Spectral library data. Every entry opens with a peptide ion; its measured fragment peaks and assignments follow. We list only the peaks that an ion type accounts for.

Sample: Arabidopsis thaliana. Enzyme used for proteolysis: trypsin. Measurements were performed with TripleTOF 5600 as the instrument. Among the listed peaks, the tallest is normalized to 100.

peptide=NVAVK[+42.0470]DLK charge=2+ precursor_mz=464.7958
mass=129.103 | int=6 | assignment=y1-H2O
mass=130.087 | int=6 | assignment=y1-NH3
mass=143.120 | int=6 | assignment=int VA-CO
mass=147.114 | int=5 | assignment=y1
mass=171.115 | int=3 | assignment=int VA
mass=186.124 | int=24 | assignment=a2
mass=214.121 | int=9 | assignment=b2
mass=260.198 | int=21 | assignment=y2
mass=285.158 | int=5 | assignment=b3
mass=375.222 | int=2 | assignment=y3
mass=407.780 | int=4 | assignment=y7(2+)
mass=456.284 | int=18 | assignment=parent-NH3(2+)
mass=545.362 | int=4 | assignment=y4
mass=644.436 | int=18 | assignment=y5
mass=652.366 | int=7 | assignment=b6-NH3
mass=669.389 | int=35 | assignment=b6
mass=697.461 | int=8 | assignment=y6-H2O
mass=715.469 | int=100 | assignment=y6
mass=754.488 | int=5 | assignment=a7
mass=782.482 | int=4 | assignment=b7
mass=796.525 | int=1 | assignment=y7-H2O
mass=814.535 | int=6 | assignment=y7
Match probability: 0.90